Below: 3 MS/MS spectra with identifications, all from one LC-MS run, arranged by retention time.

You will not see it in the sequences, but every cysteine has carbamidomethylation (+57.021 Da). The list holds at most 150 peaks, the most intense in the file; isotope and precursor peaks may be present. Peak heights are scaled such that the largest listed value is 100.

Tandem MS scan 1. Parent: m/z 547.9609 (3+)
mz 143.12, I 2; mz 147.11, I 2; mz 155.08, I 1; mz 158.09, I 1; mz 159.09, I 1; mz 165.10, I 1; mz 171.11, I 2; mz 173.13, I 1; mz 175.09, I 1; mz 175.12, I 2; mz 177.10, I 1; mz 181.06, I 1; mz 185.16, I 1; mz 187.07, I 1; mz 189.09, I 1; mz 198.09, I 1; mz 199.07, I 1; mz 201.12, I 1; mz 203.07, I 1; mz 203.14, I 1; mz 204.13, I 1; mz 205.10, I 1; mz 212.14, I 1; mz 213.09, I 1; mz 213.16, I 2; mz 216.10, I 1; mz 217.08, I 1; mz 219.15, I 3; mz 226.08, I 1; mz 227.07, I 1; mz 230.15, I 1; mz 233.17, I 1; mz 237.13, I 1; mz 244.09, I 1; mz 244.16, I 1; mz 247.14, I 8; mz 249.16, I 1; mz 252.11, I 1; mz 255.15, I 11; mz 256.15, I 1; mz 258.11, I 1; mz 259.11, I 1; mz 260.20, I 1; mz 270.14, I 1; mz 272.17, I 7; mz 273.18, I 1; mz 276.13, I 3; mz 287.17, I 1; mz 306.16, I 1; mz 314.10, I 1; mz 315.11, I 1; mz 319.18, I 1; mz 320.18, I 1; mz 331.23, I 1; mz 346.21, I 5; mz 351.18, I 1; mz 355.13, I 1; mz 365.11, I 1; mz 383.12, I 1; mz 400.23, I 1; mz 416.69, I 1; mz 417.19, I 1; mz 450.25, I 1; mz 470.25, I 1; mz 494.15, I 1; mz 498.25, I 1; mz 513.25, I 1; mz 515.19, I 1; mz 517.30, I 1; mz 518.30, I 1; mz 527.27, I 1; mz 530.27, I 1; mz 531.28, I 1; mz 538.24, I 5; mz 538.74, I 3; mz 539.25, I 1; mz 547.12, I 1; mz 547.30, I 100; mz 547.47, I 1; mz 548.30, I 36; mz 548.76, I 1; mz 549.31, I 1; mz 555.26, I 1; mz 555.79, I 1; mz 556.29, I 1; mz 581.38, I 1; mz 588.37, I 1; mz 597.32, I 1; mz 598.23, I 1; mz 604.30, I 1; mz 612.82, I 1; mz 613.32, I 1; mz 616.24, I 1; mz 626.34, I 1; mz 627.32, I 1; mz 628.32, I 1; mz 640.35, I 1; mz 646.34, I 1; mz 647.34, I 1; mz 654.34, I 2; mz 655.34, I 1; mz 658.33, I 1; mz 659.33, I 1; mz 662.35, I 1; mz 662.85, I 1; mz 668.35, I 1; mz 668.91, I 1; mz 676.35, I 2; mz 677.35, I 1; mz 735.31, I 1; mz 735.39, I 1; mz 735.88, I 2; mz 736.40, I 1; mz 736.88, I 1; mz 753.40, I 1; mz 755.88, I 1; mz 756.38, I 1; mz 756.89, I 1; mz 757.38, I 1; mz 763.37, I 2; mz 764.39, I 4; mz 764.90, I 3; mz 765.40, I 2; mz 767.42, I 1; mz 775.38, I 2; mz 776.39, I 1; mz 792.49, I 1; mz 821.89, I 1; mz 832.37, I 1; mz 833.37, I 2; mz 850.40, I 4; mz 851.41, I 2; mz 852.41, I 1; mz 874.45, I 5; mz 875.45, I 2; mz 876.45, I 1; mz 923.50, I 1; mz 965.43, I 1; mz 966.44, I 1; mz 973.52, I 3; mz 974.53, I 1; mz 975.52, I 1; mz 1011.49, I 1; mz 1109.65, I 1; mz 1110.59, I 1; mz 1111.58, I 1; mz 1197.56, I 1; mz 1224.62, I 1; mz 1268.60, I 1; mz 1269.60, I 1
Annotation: 147.11 -> y1 +K, 260.20 -> y2 +L, 331.23 -> y3 +A, 517.30 -> y5 +GE, 646.34 -> y6 +E, 775.38 -> y7 +E, 874.45 -> y8 +V, 973.52 -> y9 +V, 1110.59 -> y10 +H, 555.79 -> y10^2+, 1224.62 -> y11 +N, 612.82 -> y11^2+, 662.35 -> y12^2+ +V, 735.88 -> y13^2+ +F, 764.39 -> y14^2+ +G, 171.11 -> b2 +LG, 668.35 -> b6, 767.42 -> b7 +V, 604.30 -> y11-NH3^2+, 755.88 -> y14-NH3^2+, 143.12 -> a2, 258.11 -> int(GEA), 351.18 -> int(VNH), 450.25 -> int(VNHV), 518.30 -> y5 isotope, 613.32 -> y11^2+ isotope, 662.85 -> y12^2+ isotope, 756.38 -> y14-NH3^2+ isotope, 764.90 -> y14^2+ isotope, 765.40 -> y14^2+ 2nd isotope, 875.45 -> y8 isotope, 876.45 -> y8 2nd isotope, 974.53 -> y9 isotope, 1111.58 -> y10 isotope
Candidate: LGFVNHVVEEGEALK picked at isotope +1
Match probability: 99%
Not ruled out: none close
Molecular formula: C74H117N19O23; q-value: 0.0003

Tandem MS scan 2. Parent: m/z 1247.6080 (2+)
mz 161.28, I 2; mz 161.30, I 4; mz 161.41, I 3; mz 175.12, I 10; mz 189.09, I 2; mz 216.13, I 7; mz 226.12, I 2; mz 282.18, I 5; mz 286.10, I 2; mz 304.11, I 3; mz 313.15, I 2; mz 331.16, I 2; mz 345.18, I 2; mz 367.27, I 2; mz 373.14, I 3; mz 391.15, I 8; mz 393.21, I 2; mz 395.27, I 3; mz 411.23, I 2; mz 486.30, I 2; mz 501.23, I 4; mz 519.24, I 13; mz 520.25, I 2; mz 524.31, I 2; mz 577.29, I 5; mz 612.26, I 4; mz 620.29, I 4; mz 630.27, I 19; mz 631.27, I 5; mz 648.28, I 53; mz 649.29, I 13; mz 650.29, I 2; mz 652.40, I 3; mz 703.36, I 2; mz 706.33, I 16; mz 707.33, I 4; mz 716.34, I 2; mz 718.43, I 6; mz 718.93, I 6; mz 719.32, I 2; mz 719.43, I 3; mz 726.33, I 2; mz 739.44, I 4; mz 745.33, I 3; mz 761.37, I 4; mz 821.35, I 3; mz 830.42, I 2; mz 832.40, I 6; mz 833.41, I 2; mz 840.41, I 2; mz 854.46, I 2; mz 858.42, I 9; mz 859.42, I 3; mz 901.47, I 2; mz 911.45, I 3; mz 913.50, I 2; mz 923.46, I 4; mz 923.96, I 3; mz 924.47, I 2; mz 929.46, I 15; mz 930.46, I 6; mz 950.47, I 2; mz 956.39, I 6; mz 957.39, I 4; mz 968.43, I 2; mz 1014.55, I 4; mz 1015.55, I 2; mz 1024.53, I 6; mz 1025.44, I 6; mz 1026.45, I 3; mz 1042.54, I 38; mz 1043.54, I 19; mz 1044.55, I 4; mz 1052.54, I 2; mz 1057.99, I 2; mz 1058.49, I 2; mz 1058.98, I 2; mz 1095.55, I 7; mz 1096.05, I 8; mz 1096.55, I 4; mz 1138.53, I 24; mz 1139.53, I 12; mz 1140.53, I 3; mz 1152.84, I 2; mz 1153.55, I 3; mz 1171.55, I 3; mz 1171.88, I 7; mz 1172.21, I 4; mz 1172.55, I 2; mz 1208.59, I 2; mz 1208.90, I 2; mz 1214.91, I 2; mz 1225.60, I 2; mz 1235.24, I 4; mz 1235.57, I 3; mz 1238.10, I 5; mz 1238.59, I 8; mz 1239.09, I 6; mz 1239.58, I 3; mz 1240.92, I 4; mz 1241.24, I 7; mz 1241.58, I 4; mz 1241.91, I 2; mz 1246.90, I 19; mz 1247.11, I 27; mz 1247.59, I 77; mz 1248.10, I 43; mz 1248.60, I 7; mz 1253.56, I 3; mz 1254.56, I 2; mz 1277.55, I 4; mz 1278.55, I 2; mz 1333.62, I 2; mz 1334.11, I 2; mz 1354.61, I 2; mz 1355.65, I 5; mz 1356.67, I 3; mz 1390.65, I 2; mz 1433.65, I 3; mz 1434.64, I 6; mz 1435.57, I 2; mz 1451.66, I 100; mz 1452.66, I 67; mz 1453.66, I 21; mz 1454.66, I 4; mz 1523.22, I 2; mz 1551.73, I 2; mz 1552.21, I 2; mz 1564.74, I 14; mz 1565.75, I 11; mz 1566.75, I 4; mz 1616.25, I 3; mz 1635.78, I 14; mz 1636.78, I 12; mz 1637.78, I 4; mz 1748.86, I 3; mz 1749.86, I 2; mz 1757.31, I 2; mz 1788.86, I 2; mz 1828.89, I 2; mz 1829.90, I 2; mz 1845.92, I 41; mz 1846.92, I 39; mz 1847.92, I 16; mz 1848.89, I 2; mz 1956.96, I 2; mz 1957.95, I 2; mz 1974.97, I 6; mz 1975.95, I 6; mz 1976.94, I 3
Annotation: 175.12 -> y1 +R, 577.29 -> y4 +NCK, 706.33 -> y5 +E, 821.35 -> y6 +D, 968.43 -> y7 +F, 1025.44 -> y8 +G, 1138.53 -> y9 +L, 1253.56 -> y10 +D, 1354.61 -> y11 +T, 1451.66 -> y12 +P, 726.33 -> y12^2+, 1564.74 -> y13 +I, 1635.78 -> y14 +A, 1748.86 -> y15 +I, 1845.92 -> y16 +P, 923.46 -> y16^2+, 1974.97 -> y17 +E, 1095.55 -> y19^2+ +SK, 189.09 -> b2 +TS, 304.11 -> b3 +D, 391.15 -> b4 +S, 519.24 -> b5 +K, 648.28 -> b6 +E, 858.42 -> b8 +PI, 929.46 -> b9 +A, 1042.54 -> b10 +I, 1433.65 -> y12-H2O, 1434.64 -> y12-NH3, 1828.89 -> y16-NH3, 1956.96 -> y17-H2O, 286.10 -> b3-H2O, 373.14 -> b4-H2O, 501.23 -> b5-H2O, 630.27 -> b6-H2O, 840.41 -> b8-H2O, 911.45 -> b9-H2O, 1024.53 -> b10-H2O, 620.29 -> a6, 830.42 -> a8, 901.47 -> a9, 1014.55 -> a10, 1238.10 -> precursor-H2O^2+, 216.13 -> int(SK), 282.18 -> int(PIA), 313.15 -> int(DSK-H2O), 331.16 -> int(DSK), 345.18 -> int(SKE), 395.27 -> int(PIAI), 411.23 -> int(EPIA), 520.25 -> b5 isotope, 631.27 -> b6-H2O isotope, 649.29 -> b6 isotope, 650.29 -> b6 2nd isotope, 707.33 -> y5 isotope, 859.42 -> b8 isotope, 923.96 -> y16^2+ isotope, 924.47 -> y16^2+ 2nd isotope, 930.46 -> b9 isotope, 1015.55 -> a10 isotope, 1026.45 -> y8 isotope, 1043.54 -> b10 isotope, 1044.55 -> b10 2nd isotope, 1096.05 -> y19^2+ isotope, 1096.55 -> y19^2+ 2nd isotope, 1139.53 -> y9 isotope, 1140.53 -> y9 2nd isotope, 1254.56 -> y10 isotope, 1452.66 -> y12 isotope, 1453.66 -> y12 2nd isotope, 1454.66 -> y12 3rd isotope, 1565.75 -> y13 isotope, 1566.75 -> y13 2nd isotope, 1636.78 -> y14 isotope, 1637.78 -> y14 2nd isotope, 1749.86 -> y15 isotope, 1829.90 -> y16-NH3 isotope, 1846.92 -> y16 isotope, 1847.92 -> y16 2nd isotope, 1957.95 -> y17-H2O isotope
Candidate: TSDSKEPIAIPTDLGFDENCKR picked at isotope +1
Match probability: 99%
Not ruled out: none close
Molecular formula: C105H169N29O39S; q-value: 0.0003

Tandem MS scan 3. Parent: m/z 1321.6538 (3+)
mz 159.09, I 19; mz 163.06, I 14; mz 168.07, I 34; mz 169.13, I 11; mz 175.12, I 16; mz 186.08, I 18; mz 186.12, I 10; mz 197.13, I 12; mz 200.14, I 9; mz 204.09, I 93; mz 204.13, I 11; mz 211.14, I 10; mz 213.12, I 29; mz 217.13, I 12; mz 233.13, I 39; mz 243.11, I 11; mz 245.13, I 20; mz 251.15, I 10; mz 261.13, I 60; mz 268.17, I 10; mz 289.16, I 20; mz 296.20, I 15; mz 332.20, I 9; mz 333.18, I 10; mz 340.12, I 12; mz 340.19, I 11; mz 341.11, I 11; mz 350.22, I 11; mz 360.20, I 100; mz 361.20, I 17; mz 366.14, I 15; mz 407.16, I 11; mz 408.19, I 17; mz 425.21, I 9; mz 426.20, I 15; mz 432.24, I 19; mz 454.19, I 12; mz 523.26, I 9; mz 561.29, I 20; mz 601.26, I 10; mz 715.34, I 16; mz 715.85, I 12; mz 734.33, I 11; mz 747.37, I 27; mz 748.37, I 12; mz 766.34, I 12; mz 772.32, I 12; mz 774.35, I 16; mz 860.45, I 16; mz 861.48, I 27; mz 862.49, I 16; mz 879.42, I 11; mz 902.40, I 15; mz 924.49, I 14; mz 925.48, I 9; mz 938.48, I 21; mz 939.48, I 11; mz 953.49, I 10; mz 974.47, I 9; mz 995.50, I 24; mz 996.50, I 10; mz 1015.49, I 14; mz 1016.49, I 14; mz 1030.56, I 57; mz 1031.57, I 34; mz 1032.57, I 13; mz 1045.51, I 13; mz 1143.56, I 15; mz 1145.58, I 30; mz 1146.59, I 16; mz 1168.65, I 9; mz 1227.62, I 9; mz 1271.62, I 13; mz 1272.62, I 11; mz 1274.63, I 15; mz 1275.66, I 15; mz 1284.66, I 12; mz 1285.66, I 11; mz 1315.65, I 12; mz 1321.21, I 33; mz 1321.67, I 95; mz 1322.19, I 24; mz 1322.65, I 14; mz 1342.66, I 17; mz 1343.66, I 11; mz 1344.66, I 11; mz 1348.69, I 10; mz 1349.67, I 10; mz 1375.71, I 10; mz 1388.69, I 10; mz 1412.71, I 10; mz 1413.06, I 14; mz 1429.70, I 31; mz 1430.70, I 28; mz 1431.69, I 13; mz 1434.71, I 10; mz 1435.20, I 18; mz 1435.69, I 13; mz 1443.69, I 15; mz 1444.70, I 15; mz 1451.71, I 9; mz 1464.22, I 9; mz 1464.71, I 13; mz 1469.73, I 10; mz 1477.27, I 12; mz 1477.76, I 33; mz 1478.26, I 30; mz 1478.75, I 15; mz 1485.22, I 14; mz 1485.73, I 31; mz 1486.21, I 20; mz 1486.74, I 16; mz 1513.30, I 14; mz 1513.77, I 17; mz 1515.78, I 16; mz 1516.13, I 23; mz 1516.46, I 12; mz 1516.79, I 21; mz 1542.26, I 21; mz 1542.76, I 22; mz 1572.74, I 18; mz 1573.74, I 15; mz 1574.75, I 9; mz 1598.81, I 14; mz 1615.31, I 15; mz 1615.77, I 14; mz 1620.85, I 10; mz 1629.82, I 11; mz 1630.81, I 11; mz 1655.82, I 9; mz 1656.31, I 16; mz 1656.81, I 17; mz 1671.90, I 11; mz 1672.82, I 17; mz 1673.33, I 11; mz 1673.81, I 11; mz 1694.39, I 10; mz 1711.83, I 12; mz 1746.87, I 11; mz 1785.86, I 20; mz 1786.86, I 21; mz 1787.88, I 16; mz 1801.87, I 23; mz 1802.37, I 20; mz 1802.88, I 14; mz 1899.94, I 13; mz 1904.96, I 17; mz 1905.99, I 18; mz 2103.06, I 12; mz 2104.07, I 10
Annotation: 204.13 -> y2 +GK, 333.18 -> y3 +E, 432.24 -> y4 +V, 561.29 -> y5 +E, 747.37 -> y6 +W, 860.45 -> y7 +L, 1030.56 -> y9 +GI, 1145.58 -> y10 +N(+0.98), 1274.63 -> y11 +E, 1904.96 -> y16, 1227.62 -> y21^2+, 1348.69 -> y23^2+ +EL, 1434.71 -> y25^2+ +GD, 1485.22 -> y26^2+ +T, 1655.82 -> y29^2+ +DLL, 261.13 -> b2 +M(+15.99)L, 360.20 -> b3 +V, 523.26 -> b4 +Y, 766.34 -> b6 +QD, 879.42 -> b7 +L, 1620.85 -> b14, 186.12 -> y2-H2O, 1275.66 -> y22-NH3^2+, 197.13 -> b2-CH4SO, 296.20 -> b3-CH4SO, 1485.73 -> b26-H2O^2+, 1486.21 -> b26-NH3^2+, 1542.26 -> b27-H2O^2+, 1598.81 -> b28-H2O^2+, 233.13 -> a2, 332.20 -> a3, 407.16 -> int(YQD), 408.19 -> int(FPY), 159.09 -> W immonium, 361.20 -> b3 isotope, 748.37 -> y6 isotope, 1031.57 -> y9 isotope, 1032.57 -> y9 2nd isotope, 1146.59 -> y10 isotope, 1435.20 -> y25^2+ isotope, 1435.69 -> y25^2+ 2nd isotope, 1542.76 -> b27-H2O^2+ isotope, 1656.31 -> y29^2+ isotope, 1656.81 -> y29^2+ 2nd isotope
Candidate: M(+15.99)LVYQDLLTGDELLSDSFPYKEIEN(+0.98)GILWEVEGK picked at isotope +2
Match probability: 90%
Not ruled out: none close
Molecular formula: C180H274N38O60S

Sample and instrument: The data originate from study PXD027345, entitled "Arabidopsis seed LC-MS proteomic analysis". Taxonomy: Arabidopsis thaliana. Conditions of this sample: strain: Columbia-0; material: germinating seeds; genotype: wild type; extract: total protein, chloroform/methanol precipitation, tryptic digest. Protease used: trypsin. Note that the data were acquired on Q Exactive HF with HCD fragmentation.